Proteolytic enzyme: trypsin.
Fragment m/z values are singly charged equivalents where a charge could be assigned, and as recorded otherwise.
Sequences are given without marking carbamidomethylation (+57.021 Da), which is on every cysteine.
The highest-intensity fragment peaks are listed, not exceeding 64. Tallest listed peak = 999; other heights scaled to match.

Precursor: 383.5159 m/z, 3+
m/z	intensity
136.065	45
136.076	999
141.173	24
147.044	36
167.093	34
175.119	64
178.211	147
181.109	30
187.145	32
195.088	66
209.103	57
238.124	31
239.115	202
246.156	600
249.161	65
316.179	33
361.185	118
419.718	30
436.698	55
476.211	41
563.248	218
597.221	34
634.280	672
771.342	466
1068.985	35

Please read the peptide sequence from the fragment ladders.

The neutral mass calculated from the precursor m/z 383.5159 and charge 3+ is 1147.526 Da.

y ladder as read from the C-terminus, with water plus a proton (19.018) as the base:
y1 175.119: +156.101 = R
y2 246.156: +71.037 = A
y3 361.185: +115.029 = D
y4 476.211: +115.026 = D
y5 563.248: +87.037 = S
y6 634.280: +71.032 = A
y7 771.342: +137.062 = H
Gap from the last y ion to MH+: 377.19 = a stretch that the mass alone does not identify

Putting the steps together: [377.19 Da]HASDDAR. This is not a full sequence.

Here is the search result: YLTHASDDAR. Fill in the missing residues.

377.19 = YLT (calculated 377.195)
Whole peptide: calculated 1147.526 Da, measured 1147.526.

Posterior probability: 0.99
Peak labels: 136.076 -> immonium Y | 175.119 -> y1 | 181.109 -> internal-HA-CO | 209.103 -> internal-HA | 239.115 -> internal-TH | 246.156 -> y2 | 249.161 -> a2 | 361.185 -> y3 | 436.698 -> y8++ | 476.211 -> y4 | 563.248 -> y5 | 634.280 -> y6 | 771.342 -> y7